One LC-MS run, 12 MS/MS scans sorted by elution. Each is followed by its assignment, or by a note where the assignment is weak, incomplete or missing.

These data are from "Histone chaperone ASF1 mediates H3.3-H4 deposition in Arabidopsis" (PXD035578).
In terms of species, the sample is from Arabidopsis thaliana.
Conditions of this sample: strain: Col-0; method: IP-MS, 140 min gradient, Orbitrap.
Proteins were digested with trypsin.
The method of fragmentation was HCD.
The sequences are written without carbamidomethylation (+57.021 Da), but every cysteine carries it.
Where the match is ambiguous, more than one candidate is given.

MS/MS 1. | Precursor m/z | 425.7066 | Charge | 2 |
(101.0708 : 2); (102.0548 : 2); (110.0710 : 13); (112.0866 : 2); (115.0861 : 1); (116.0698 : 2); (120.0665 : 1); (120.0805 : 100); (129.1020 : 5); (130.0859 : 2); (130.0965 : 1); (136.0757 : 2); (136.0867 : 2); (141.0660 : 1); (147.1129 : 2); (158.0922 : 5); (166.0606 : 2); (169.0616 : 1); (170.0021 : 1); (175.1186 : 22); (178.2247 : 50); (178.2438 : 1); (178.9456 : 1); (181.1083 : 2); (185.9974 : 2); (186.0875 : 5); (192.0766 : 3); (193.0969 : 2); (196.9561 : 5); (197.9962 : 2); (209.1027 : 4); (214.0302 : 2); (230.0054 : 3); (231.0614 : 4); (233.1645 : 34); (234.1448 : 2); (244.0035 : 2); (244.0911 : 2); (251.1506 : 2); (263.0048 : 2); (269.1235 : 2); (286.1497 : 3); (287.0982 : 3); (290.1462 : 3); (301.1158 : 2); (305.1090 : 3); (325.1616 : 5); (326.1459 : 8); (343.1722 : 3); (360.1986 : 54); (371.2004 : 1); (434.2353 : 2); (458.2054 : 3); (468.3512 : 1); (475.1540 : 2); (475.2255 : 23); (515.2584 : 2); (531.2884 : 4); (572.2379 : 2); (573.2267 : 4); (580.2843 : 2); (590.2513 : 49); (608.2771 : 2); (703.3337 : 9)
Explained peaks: y1 at 175.1186, y3 at 360.1986, y4 at 475.2255, y5 at 590.2513, y6 at 703.3337, y1-NH3 at 158.0922, y2-NH3 at 286.1497, y3-NH3 at 343.1722, y5-H2O at 572.2379, y5-NH3 at 573.2267, a2 at 233.1645, int GQ at 186.0875, int DD at 231.0614, int DGQ at 301.1158, imm Q at 101.0708, imm R-NH3 at 112.0866, imm F at 120.0805
Rank 1: FIDDGQR [probable]
Mods: none; Intensity explained: 66%; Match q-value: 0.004; Measured neutral mass: 849.399 Da

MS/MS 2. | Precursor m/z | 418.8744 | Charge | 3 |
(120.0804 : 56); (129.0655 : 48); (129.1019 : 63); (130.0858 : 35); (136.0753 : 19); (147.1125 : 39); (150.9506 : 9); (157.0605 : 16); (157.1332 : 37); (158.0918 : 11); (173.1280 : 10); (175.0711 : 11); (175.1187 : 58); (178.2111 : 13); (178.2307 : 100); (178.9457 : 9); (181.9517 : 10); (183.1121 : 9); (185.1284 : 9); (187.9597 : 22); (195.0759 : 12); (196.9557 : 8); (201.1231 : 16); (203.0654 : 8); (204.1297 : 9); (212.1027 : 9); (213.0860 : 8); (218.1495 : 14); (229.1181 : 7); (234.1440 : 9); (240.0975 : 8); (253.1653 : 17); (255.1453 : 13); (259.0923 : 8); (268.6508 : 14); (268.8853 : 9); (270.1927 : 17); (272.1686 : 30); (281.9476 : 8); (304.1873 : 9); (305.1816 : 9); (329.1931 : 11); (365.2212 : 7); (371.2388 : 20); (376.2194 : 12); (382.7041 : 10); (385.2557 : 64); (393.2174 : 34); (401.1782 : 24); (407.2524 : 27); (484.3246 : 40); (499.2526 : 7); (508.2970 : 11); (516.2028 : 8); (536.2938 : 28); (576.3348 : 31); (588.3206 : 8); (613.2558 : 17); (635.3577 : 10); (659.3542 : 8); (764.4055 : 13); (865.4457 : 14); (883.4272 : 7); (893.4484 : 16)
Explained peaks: y1 at 175.1187, y3 at 385.2557, y6++ at 393.2174, y8++ at 499.2526, y1-NH3 at 158.0918, y2-H2O at 270.1927, y7-NH3 at 883.4272, b2-H2O at 240.0975
Rank 1: EQPDERDPLR [probable]
Mods: none; Intensity explained: 16%; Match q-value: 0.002; Measured neutral mass: 1253.601 Da

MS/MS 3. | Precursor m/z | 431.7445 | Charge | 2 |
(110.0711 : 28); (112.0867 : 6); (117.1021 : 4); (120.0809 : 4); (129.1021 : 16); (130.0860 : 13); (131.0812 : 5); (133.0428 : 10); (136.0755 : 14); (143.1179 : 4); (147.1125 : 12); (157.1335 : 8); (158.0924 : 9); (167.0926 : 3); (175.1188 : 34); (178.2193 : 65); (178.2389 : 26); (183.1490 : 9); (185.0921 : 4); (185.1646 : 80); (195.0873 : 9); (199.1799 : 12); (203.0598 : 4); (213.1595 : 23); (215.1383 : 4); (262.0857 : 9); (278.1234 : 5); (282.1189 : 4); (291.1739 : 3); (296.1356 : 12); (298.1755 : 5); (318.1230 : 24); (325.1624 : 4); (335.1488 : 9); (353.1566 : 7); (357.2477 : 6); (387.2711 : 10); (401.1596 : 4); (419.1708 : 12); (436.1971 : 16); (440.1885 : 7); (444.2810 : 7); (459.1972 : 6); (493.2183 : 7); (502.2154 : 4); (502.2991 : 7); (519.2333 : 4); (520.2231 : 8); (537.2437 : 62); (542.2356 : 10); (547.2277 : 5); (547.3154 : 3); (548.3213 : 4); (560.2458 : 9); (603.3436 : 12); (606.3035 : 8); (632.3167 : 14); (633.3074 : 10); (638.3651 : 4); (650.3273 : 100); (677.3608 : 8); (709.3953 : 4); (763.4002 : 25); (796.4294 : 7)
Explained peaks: y1 at 175.1188, y2 at 335.1488, y3 at 436.1971, y4 at 537.2437, y5 at 650.3273, b2 at 213.1595, y1-NH3 at 158.0924, y2-NH3 at 318.1230, y3-NH3 at 419.1708, y4-H2O at 519.2333, y5-H2O at 632.3167, y5-NH3 at 633.3074, a2 at 185.1646, int LT at 215.1383, int TC at 262.0857, imm R-NH3 at 112.0867, imm C(cam) at 133.0428
Rank 1: VLLTTCR [confident]
Mods: only the fixed ones; Intensity explained: 49%; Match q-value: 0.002; Measured neutral mass: 861.474 Da

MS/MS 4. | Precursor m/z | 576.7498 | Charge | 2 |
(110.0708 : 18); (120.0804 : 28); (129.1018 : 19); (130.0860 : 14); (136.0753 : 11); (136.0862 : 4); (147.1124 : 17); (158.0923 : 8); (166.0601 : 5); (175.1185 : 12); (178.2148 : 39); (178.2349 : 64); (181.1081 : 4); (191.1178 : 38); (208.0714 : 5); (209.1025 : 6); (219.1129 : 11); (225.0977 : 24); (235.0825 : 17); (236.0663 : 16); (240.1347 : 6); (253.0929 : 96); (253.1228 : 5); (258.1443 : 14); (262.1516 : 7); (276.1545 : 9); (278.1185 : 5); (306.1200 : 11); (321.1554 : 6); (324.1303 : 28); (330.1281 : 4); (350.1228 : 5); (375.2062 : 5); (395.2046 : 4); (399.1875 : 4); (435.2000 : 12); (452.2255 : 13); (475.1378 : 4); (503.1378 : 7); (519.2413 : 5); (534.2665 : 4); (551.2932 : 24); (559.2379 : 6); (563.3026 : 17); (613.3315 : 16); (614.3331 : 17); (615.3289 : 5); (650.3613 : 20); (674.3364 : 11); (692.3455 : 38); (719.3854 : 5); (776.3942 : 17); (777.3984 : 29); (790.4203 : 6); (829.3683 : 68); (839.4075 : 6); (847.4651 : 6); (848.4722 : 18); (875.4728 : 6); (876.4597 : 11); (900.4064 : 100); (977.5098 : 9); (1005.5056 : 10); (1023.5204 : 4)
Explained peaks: none made
Rank 1: no reliable match
Measured neutral mass: 1151.485 Da

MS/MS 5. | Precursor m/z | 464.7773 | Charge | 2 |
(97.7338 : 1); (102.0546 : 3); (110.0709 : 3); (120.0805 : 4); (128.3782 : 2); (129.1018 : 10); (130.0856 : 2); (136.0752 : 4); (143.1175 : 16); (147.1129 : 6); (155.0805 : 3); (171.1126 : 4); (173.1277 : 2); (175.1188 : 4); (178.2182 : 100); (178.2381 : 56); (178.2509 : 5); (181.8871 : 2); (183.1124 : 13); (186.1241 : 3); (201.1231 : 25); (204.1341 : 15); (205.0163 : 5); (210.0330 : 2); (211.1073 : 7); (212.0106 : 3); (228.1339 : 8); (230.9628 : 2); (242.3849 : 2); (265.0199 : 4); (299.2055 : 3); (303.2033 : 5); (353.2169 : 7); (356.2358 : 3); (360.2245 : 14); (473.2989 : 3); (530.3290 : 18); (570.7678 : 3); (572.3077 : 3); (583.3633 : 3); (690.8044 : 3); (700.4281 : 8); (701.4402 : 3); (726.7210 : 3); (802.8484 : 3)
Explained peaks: y1 at 147.1129, y2 at 204.1341, y3 at 303.2033, y4 at 360.2245, y6 at 530.3290, y8 at 700.4281, y1-H2O at 129.1018, y1-NH3 at 130.0856, y2-H2O at 186.1241, b2-H2O at 211.1073, a1 at 102.0546, a2 at 201.1231, int GIG at 228.1339
Rank 1: EVGIGIGVGK [confident]
Mods: none; Intensity explained: 31%; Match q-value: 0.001; Measured neutral mass: 927.540 Da

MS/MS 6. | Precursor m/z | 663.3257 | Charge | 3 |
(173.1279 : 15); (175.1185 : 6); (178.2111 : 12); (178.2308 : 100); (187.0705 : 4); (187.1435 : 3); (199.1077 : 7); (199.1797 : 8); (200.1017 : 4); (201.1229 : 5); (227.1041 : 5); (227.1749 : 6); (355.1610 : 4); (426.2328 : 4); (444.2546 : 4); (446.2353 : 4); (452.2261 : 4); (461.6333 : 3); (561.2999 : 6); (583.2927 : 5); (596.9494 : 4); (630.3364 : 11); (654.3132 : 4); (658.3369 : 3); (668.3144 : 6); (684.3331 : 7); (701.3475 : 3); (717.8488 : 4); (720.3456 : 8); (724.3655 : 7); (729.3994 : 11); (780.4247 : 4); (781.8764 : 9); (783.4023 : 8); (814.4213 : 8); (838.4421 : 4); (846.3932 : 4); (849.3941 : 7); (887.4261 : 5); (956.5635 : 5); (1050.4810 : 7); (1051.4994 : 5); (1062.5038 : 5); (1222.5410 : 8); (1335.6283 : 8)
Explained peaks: none made
Rank 1: no confident match
Measured neutral mass: 1986.955 Da
Part of the spectrum fits: SIPEGAVICNVEHHVGDR (3+), giving y1 at 175.1185, b2 at 201.1229, y4 at 446.2353, y5 at 583.2927, y7 at 849.3941, y9 at 1062.5038, y10 at 1222.5410, y11 at 1335.6283

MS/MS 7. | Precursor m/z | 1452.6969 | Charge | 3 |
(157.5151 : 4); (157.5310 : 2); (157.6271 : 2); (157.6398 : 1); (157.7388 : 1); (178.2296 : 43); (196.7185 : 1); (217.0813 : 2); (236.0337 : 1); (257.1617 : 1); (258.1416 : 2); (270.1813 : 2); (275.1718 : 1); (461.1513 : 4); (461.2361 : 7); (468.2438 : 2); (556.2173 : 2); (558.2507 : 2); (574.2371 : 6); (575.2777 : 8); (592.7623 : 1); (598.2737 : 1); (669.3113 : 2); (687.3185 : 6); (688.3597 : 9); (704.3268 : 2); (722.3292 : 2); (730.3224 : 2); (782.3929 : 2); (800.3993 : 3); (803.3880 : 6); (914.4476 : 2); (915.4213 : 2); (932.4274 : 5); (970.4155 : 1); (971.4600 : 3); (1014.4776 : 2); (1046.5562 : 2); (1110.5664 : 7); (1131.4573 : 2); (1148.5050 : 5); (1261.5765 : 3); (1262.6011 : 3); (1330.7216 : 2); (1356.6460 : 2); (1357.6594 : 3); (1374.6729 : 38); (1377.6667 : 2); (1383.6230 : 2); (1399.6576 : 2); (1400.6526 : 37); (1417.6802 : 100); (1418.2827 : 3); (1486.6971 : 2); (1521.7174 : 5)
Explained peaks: none made
Rank 1: no confident match
Measured neutral mass: 4355.069 Da

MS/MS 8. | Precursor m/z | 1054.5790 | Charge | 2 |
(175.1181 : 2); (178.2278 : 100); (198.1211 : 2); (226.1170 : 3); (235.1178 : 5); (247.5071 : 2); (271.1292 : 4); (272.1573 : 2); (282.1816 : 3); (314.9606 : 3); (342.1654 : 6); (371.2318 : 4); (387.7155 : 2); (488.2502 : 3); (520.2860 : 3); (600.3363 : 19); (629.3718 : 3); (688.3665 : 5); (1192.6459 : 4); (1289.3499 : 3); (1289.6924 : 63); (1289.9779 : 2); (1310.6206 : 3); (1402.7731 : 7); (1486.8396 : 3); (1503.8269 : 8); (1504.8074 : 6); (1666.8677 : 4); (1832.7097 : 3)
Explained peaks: y1 at 175.1181, y5 at 629.3718, y10 at 1192.6459, y11 at 1289.6924, y12 at 1402.7731, y13 at 1503.8269, y14 at 1666.8677, b4 at 371.2318, b3-H2O at 282.1816, b7-H2O at 688.3665, int TVA at 272.1573
Rank 1: VTVAAYTIPHPSLEQVNIR [probable]
Mods: none; Intensity explained: 38%; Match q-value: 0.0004; Measured neutral mass: 2107.143 Da

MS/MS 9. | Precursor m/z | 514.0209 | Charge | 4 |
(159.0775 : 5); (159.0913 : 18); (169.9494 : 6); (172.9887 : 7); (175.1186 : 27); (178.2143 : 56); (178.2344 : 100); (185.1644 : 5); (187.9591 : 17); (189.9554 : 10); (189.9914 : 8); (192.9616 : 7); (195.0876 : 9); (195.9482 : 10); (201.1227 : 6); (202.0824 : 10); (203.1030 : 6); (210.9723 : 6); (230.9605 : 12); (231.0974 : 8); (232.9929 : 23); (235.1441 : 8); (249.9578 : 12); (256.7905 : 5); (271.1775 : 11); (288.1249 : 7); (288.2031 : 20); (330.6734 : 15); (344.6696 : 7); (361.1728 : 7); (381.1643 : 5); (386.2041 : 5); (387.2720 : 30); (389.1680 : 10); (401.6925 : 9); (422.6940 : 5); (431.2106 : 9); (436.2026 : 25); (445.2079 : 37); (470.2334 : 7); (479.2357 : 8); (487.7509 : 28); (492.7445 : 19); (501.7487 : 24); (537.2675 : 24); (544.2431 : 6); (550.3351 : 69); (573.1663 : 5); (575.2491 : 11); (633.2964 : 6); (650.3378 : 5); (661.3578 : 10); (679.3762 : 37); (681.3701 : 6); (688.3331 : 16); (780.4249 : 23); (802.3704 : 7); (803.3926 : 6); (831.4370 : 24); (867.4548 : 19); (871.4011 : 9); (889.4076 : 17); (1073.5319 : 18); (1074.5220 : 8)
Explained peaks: y1 at 175.1186, y2 at 288.2031, y3 at 387.2720, y4 at 550.3351, y5 at 679.3762, y6 at 780.4249, y7 at 867.4548, b2 at 195.0876, b4 at 389.1680, b5 at 575.2491, b5++ at 288.1249, b6 at 688.3331, b6++ at 344.6696, b7 at 802.3704, b7++ at 401.6925, b8 at 889.4076, b8++ at 445.2079, b9++ at 501.7487, b10 at 1073.5319, b10++ at 537.2675, y2-NH3 at 271.1775, b8-H2O at 871.4011, b8-H2O++ at 436.2026, b9-H2O++ at 492.7445, a4 at 361.1728, int SL at 201.1227, int NS at 202.0824, int TE-CO at 203.1030, int TE at 231.0974, int GHW at 381.1643, int NSLA at 386.2041, int LSTE at 431.2106, imm W at 159.0913
Rank 1: GHGHWINSLALSTEYVLR [confident]
Mods: none; Intensity explained: 56%; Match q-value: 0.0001; Measured neutral mass: 2052.054 Da

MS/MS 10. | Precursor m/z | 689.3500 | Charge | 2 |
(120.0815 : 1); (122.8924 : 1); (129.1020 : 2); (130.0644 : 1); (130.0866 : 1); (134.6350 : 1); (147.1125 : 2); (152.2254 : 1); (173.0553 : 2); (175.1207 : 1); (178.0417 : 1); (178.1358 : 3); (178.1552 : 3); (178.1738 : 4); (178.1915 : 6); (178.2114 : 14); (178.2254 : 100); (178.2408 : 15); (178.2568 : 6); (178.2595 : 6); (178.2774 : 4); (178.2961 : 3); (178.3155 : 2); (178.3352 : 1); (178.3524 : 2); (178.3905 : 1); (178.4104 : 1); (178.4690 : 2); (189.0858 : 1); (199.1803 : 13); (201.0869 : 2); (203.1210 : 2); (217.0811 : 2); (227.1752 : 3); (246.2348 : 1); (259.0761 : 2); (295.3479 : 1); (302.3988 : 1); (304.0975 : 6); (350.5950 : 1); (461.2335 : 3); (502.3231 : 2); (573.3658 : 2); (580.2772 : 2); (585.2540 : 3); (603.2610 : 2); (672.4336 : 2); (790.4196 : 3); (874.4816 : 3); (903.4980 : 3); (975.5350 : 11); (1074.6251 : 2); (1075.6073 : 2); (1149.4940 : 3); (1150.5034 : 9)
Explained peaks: y1 at 147.1125, y4 at 502.3231, y5 at 573.3658, y6 at 672.4336, y8 at 874.4816, y9 at 975.5350, y10 at 1074.6251, b2 at 173.0553, b3 at 304.0975, y1-H2O at 129.1020, y1-NH3 at 130.0866
Rank 1: DGMVTDSVAEILK [probable]
Mods: none; Intensity explained: 12%; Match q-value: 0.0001; Measured neutral mass: 1376.685 Da

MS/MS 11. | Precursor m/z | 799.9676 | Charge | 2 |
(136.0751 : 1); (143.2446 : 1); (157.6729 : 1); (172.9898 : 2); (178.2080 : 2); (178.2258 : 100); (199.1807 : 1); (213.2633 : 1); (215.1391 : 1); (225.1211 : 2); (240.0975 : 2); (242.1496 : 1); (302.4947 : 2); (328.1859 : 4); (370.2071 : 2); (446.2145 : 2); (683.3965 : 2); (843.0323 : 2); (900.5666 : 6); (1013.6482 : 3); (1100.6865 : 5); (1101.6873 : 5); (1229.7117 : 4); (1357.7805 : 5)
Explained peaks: y8 at 900.5666, y9 at 1013.6482, y10 at 1100.6865, y11 at 1229.7117, y12 at 1357.7805, b2 at 242.1496, b3 at 370.2071, b2-NH3 at 225.1211, y10 isotope at 1101.6873
Rank 1: LQQESIVPLVFGLR [probable]
Mods: none; Intensity explained: 20%; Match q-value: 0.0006; Measured neutral mass: 1597.921 Da

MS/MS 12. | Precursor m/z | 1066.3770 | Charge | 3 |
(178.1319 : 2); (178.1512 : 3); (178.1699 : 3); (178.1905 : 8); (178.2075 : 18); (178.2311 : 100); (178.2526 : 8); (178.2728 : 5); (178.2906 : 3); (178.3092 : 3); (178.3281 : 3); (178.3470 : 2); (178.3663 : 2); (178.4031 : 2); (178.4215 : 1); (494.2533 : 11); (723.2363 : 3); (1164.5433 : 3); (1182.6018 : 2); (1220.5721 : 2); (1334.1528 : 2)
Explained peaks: none made
Rank 1: not identified
Measured neutral mass: 3196.109 Da